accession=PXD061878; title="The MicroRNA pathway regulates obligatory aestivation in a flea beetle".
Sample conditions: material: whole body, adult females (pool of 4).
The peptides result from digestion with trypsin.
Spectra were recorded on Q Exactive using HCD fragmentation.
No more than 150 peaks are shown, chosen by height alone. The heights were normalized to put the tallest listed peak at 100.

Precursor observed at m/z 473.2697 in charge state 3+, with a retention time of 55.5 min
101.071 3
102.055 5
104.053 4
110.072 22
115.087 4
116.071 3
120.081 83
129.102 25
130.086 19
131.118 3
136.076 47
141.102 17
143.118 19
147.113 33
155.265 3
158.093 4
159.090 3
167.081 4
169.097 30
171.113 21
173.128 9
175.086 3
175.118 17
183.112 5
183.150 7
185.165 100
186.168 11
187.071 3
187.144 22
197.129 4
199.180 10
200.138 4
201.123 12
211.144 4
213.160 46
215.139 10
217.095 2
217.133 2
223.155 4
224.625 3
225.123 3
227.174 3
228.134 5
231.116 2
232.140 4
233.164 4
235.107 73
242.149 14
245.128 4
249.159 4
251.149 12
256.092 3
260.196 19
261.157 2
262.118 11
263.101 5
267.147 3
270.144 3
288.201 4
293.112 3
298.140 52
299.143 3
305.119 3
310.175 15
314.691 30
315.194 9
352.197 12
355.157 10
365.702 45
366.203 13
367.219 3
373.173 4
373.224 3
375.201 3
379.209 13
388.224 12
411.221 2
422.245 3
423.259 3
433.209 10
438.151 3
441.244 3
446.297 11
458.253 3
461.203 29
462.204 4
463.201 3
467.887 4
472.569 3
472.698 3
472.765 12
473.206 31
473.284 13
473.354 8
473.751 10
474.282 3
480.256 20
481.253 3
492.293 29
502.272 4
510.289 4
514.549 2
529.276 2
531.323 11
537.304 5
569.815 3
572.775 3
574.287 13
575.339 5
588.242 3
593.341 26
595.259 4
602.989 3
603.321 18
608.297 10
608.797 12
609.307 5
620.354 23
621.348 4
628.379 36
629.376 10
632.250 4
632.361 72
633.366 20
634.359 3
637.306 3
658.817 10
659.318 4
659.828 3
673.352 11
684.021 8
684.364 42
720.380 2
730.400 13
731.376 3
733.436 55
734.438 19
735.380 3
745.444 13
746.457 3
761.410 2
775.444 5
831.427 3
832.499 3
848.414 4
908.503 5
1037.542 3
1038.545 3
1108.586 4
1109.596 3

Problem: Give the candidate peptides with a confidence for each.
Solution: IVPAEYIGESVLK 99%

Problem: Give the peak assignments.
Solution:
102.055  imm. E
129.102  y1-H2O+
130.086  y1-NH3+
136.076  imm. Y
147.113  y1+
185.165  a2+
186.168  a2+ isotope
213.160  b2+
215.139  y4-NH3++
260.196  y2+
298.140  internal-PAE
299.143  internal-PAE isotope
373.173  internal-GESV
373.224  y7++
446.297  y4+
461.203  internal-PAEY
462.204  internal-PAEY isotope
510.289  b5+
574.287  internal-PAEYI
575.339  y5+
603.321  y11++
632.361  y6+
633.366  y6+ isotope
673.352  b6+
745.444  y7+
908.503  y8+
1037.542  y9+
1038.545  y9+ isotope
1108.586  y10+
1109.596  y10+ isotope

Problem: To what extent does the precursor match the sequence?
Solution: The calculated m/z equals 473.2694; accordingly, the error equals +0.6 ppm.